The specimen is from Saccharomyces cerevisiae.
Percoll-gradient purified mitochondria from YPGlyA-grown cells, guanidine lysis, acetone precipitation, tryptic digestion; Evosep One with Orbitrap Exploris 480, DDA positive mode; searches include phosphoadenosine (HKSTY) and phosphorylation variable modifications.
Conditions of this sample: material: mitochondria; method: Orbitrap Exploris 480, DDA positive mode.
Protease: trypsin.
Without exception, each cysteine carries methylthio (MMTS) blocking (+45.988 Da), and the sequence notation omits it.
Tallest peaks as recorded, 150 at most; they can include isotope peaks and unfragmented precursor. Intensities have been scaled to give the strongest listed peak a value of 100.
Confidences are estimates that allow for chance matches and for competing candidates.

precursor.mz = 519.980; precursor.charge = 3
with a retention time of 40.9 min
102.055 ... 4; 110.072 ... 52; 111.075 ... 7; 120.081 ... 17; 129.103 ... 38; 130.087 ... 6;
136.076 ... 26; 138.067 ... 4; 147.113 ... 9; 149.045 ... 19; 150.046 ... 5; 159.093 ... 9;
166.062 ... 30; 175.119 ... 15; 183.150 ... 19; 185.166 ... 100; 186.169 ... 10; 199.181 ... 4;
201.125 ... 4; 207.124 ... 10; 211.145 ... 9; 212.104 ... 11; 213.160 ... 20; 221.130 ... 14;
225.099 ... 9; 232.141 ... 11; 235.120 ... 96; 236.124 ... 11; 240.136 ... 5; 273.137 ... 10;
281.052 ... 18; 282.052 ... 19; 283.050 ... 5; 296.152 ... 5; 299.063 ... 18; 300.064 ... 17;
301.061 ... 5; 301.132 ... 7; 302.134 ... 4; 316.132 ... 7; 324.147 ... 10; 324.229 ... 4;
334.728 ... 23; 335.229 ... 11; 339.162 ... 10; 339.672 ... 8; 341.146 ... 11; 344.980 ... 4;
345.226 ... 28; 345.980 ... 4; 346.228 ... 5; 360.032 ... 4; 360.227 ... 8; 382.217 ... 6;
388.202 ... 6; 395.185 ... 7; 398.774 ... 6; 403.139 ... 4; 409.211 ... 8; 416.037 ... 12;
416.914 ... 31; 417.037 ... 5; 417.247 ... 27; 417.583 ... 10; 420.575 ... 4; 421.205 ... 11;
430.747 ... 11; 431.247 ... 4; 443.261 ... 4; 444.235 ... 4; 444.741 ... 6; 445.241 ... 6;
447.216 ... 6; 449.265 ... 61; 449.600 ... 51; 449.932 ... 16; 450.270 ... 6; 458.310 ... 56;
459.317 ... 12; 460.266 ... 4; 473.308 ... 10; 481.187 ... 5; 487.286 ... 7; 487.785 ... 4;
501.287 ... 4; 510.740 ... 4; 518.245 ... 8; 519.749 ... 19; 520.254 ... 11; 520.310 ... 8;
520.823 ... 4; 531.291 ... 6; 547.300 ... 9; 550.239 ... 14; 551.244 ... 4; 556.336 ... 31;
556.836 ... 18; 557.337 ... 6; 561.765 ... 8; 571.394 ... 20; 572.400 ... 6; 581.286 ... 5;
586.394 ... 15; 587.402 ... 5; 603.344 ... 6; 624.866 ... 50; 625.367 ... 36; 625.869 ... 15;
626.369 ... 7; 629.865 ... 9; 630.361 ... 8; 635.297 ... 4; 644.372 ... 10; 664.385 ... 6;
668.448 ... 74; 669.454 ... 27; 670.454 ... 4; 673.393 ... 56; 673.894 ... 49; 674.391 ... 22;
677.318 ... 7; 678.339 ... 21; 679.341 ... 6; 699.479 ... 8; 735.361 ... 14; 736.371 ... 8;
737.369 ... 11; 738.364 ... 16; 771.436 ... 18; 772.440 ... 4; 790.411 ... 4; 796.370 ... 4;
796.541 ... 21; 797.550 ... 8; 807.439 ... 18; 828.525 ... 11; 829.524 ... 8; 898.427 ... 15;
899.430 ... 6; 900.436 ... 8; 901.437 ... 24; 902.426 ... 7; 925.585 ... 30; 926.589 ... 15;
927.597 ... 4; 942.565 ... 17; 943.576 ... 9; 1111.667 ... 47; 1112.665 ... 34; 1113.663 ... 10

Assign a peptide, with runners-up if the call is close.
LVPHWEKPIIIGR [99%]

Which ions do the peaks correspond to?
102.055,E immonium
110.072,H immonium
111.075,H immonium isotope
159.093,W immonium
175.119,y1
185.166,a2
186.169,a2 isotope
213.160,b2
232.141,y2
324.229,int. PII
334.728,y6++
335.229,y6++ isotope
345.226,y3
346.228,y3 isotope
398.774,y7++
416.914,y10+++
417.247,y10+++ isotope
417.583,y10+++ 2nd isotope
449.265,y11+++
449.600,y11+++ isotope
449.932,y11+++ 2nd isotope
450.270,y11+++ 3rd isotope
458.310,y4
459.317,y4 isotope
550.239,int. PHWE
551.244,int. PHWE isotope
556.336,y9++
556.836,y9++ isotope
557.337,y9++ 2nd isotope
571.394,y5
572.400,y5 isotope
581.286,int. HWEK
624.866,y10++
625.367,y10++ isotope
625.869,y10++ 2nd isotope
626.369,y10++ 3rd isotope
664.385,y11-H2O++
668.448,y6
669.454,y6 isotope
670.454,y6 2nd isotope
673.393,y11++
673.894,y11++ isotope
674.391,y11++ 2nd isotope
678.339,int. PHWEK
679.341,int. PHWEK isotope
796.541,y7
797.550,y7 isotope
925.585,y8
926.589,y8 isotope
927.597,y8 2nd isotope
1111.667,y9
1112.665,y9 isotope
1113.663,y9 2nd isotope